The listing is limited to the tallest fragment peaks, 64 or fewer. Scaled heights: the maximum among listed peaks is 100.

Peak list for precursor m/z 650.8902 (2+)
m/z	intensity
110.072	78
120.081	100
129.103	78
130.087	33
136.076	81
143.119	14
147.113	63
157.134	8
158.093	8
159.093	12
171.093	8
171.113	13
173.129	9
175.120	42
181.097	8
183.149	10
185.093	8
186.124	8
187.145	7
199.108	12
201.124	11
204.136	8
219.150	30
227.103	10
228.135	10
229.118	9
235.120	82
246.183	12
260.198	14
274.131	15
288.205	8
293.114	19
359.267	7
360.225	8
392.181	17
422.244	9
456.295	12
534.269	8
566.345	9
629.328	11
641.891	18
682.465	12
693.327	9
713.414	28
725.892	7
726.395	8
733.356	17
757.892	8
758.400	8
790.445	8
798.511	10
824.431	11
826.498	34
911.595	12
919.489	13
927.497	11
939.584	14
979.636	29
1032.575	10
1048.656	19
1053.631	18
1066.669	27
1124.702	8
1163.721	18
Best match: HPSPTVLIPALR [99%]
Modifications: none
Theoretical neutral mass: 1299.7663 Da
Precursor mass error: -0.4 ppm
Measured neutral mass: 1299.766 Da
Stretches of unproven order: P4-V6, P9-A10
Explained peaks:
235.120: b2
110.072: imm. H
175.120: y1
979.636: y9
1066.669: y10
1048.656: y10-H2O
641.891: precursor-H2O^2+
1163.721: y11
456.295: y4
682.465: y6
158.093: y1-NH3
288.205: y2

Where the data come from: Cleavage enzyme: trypsin. Method used for fragmentation: HCD.